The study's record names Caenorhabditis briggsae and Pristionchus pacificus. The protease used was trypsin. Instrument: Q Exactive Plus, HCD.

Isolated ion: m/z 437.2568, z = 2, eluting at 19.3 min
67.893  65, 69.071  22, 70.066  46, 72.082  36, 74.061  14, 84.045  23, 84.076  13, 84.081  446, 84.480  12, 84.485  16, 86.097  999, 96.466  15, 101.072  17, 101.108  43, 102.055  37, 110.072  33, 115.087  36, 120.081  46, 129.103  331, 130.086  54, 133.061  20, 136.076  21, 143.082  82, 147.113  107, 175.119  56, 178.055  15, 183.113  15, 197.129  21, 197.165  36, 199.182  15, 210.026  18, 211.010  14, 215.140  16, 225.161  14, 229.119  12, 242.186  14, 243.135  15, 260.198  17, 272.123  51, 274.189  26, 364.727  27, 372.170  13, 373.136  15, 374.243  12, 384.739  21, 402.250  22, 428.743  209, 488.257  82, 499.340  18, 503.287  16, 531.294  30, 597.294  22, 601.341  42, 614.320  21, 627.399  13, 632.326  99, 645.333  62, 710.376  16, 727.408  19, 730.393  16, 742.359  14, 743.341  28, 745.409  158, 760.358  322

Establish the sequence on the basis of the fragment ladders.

A neutral mass of 872.499 Da follows from the precursor at m/z 437.2568 with charge 2+.

y ladder as read from the C-terminus, with water plus a proton (19.018) as the base:
y1 147.113: +128.095 = K
y2 260.198: +113.085 = L/I
y3 374.243: +114.045 = N
y4 503.287: +129.044 = E
y5 632.326: +129.039 = E
y6 745.409: +113.083 = L/I
Step from the final y ion to the whole peptide (MH+): 128.10 = K

b fragments, read from the N-terminus, starting with one proton (1.007):
b2 242.186: +241.179 = a gap (could be K + L/I, in either order)
b? 614.320: +372.134 = a gap, left open
b? 727.408: +113.088 = L/I
Delta (MH+ - H2O - last b): 128.09 = K

Match = KLEENIK, mass (calc.) = 872.497 Da. Telling L from I takes more than these masses.

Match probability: 0.98
Ion assignments: y1 at 147.113, y2 at 260.198, y3 at 374.243, y4 at 503.287, y5 at 632.326, y6 at 745.409, b2 at 242.186, b5 at 614.320, b6 at 727.408, y1-H2O at 129.103, y1-NH3 at 130.086, y4-H2O++ at 243.135, b2-NH3 at 225.161, b5-NH3 at 597.294, b6-NH3 at 710.376, a1 at 101.108, parent-NH3++ at 428.743, internal EEN at 373.136, imm E-H2O at 84.045, imm K-NH3 at 84.081, imm L/I at 86.097, imm E at 102.055